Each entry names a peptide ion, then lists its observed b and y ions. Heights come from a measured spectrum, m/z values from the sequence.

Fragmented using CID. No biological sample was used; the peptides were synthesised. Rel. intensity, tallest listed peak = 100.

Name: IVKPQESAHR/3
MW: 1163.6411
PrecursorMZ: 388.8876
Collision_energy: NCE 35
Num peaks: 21
156.5926 1 y2++
175.1190 4 y1
213.1598 9 b2
235.6271 6 y4++
283.6867 1 b5++
300.1484 1 y5++
312.1779 2 y2
348.2080 3 b6++
383.2150 27 y3
412.7041 8 y7++
427.2425 1 b8++
438.3075 1 b4
470.2470 4 y4
476.7516 100 y8++
495.7720 2 b9++
526.2858 39 y9++
566.3661 1 b5
599.2896 2 y5
695.4086 1 b6
727.3482 1 y6
824.4009 1 y7

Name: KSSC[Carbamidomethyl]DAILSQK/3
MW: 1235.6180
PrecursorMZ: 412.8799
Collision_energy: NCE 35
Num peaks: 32
138.0893 1 y2++
147.1128 4 y1
152.0868 1 b3++
216.1343 1 b2
232.1021 1 b4++
238.1474 23 y4++
275.1714 2 y2
289.6156 5 b5++
294.6894 17 y5++
303.1663 1 b3
325.1341 24 b6++
330.2080 6 y6++
362.2034 32 y3
381.6762 66 b7++
387.7214 5 y7++
438.2182 16 b8++
463.1969 3 b4
467.7368 2 y8++
475.2875 100 y4
481.7342 5 b9++
511.2528 3 y9++
545.7635 4 b10++
554.7688 9 y10++
578.2239 9 b5
588.3715 19 y5
649.2610 44 b6
659.4086 2 y6
762.3451 14 b7
774.4356 1 y7
875.4291 1 b8
962.4612 1 b9
1021.4983 1 y9

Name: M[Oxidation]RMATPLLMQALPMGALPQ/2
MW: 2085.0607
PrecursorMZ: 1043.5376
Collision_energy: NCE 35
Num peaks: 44
304.1438 1 b2
357.2133 7 y3
428.2504 1 y4
435.1843 1 b3
485.2718 1 y5
506.2214 1 b4
531.2689 1 b9++
595.2982 1 b10++
607.2690 11 b5
616.3123 1 y6
630.8167 1 b11++
687.3588 1 b12++
704.3218 1 b6
713.3651 57 y7
735.8851 2 b13++
801.4053 2 b14++
817.4059 8 b7
826.4492 13 y8
829.9161 4 b15++
865.4346 24 b16++
897.4863 6 y9
921.9767 51 b17++
930.4899 14 b8
970.0200 12 y18++
970.5031 12 b18++
1025.5448 14 y10
1061.5304 10 b9
1156.5853 9 y11
1189.5890 10 b10
1260.6261 17 b11
1269.6694 4 y12
1373.7102 100 b12
1382.7534 1 y13
1470.7629 3 b13
1479.8062 15 y14
1580.8539 2 y15
1601.8035 6 b14
1651.8910 1 y16
1658.8250 2 b15
1729.8621 11 b16
1782.9315 1 y17
1842.9460 66 b17
1939.0326 1 y18
1939.9989 1 b18

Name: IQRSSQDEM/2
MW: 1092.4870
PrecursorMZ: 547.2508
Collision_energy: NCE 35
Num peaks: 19
242.1499 17 b2
243.1452 5 b4++
279.1009 9 y2
350.6905 2 b6++
394.1279 16 y3
398.2510 44 b3
408.2039 33 b7++
472.7253 100 b8++
485.2831 14 b4
490.7087 9 y8++
522.1865 7 y4
572.3151 13 b5
609.2184 6 y5
696.2505 19 y6
700.3737 61 b6
815.4006 55 b7
852.3516 49 y7
944.4432 49 b8
980.4102 6 y8

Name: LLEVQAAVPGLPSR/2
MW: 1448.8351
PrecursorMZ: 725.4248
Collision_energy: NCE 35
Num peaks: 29
227.1754 1 b2
262.1510 1 y2
356.2180 2 b3
359.2037 12 y3
363.2189 1 y7++
434.2560 1 y9++
455.2864 3 b4
472.2878 1 y4
498.2853 1 y10++
529.3093 2 y5
583.3450 4 b5
612.3408 2 y12++
626.3621 100 y6
654.3821 6 b6
668.8828 1 y13++
725.4192 1 b7
725.4304 1 y7
796.4676 14 y8
824.4876 53 b8
867.5047 9 y9
921.5404 1 b9
978.5618 1 b10
995.5632 7 y10
1091.6459 14 b11
1094.6317 2 y11
1188.6987 1 b12
1223.6743 1 y12
1275.7307 1 b13
1336.7583 1 y13